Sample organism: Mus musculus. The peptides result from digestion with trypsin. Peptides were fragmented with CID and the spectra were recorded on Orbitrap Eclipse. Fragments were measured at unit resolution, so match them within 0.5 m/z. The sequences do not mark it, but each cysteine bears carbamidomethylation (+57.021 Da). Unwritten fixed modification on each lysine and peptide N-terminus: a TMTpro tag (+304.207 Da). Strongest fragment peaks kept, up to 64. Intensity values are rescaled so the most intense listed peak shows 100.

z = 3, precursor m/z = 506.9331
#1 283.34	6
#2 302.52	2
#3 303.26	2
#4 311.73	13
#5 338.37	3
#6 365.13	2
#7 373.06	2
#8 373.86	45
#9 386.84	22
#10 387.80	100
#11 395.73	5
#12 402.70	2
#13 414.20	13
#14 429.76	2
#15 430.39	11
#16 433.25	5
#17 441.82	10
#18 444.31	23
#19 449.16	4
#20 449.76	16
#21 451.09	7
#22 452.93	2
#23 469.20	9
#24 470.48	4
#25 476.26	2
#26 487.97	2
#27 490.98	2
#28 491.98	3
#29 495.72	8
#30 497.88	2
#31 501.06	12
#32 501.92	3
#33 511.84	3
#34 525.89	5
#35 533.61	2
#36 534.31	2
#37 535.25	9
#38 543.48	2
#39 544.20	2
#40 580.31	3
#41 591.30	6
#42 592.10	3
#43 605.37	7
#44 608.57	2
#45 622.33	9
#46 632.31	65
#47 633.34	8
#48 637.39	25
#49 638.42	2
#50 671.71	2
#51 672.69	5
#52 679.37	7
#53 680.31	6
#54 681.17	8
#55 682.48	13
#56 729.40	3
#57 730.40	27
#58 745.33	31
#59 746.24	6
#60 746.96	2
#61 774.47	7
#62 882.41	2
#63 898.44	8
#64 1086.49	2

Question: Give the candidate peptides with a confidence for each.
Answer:
* QFGHIYMYR 99%

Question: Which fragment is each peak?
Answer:
* 387.80 = b4++
* 632.31 = y4+
* 745.33 = y5+
* 637.39 = b3+
* 444.31 = b5++
* 501.06 = precursor-H2O+++
* 441.82 = y6++
* 535.25 = y8-NH3++ or y8-H2O++
* 469.20 = y3+
* 633.34 = y4+ iso1
* 774.47 = b4+
* 591.30 = b7++
* 746.24 = y5+ iso1
* 433.25 = b1+
* 525.89 = b6++
* 470.48 = y7++
* 580.31 = b2+
* 882.41 = y6+
* 638.42 = b3+ iso1
* 1086.49 = y8+